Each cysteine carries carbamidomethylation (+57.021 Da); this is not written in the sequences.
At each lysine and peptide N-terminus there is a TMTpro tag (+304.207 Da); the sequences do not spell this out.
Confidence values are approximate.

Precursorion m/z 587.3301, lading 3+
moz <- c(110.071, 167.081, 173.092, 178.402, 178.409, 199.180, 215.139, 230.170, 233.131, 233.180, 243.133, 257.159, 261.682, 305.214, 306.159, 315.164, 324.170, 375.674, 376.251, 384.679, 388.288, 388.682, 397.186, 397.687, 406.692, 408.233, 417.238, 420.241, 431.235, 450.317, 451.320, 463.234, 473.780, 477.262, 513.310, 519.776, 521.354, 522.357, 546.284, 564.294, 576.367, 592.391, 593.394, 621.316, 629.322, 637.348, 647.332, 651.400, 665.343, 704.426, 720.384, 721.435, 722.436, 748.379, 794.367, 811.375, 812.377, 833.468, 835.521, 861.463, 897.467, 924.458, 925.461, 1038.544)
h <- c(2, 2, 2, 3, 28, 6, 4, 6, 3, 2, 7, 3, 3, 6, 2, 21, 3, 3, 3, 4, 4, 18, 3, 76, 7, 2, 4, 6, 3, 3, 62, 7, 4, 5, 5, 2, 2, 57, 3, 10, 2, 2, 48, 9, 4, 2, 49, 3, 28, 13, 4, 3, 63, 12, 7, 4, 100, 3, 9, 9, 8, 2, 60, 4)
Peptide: DGSTM[+15.9949]LIEAAK
Estimated confidence: almost certain
Could also be: none
Elemental formula: C63[13C]14H132N14[15N]4O25S | Calculated mass: 1758.9683 Da | Precursor error: +0.1 ppm | Matched intensity: 68% | Cleavages seen: 10 of 10 | Stretches of unproven order: none
Fragment ions: {"451.320": "y1", "522.357": "y2", "261.682": "y2++", "593.394": "y3", "722.436": "y4", "835.521": "y5", "420.241": "b1", "477.262": "b2", "564.294": "b3", "665.343": "b4", "812.377": "b5", "925.461": "b6", "1038.544": "b7", "576.367": "y3-NH3", "704.426": "y4-H2O", "546.284": "b3-H2O", "647.332": "b4-H2O", "748.379": "b5-CH4SO", "794.367": "b5-H2O", "861.463": "b6-CH4SO", "637.348": "a4", "897.467": "a6", "215.139": "IE-CO internal", "243.133": "IE internal", "305.214": "cleaved tag"}

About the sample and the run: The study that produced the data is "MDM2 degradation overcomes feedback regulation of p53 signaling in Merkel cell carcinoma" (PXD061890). The sample analysed here came from Homo sapiens. Digested with trypsin. Precursors were fragmented using HCD; instrument: Orbitrap Fusion Lumos.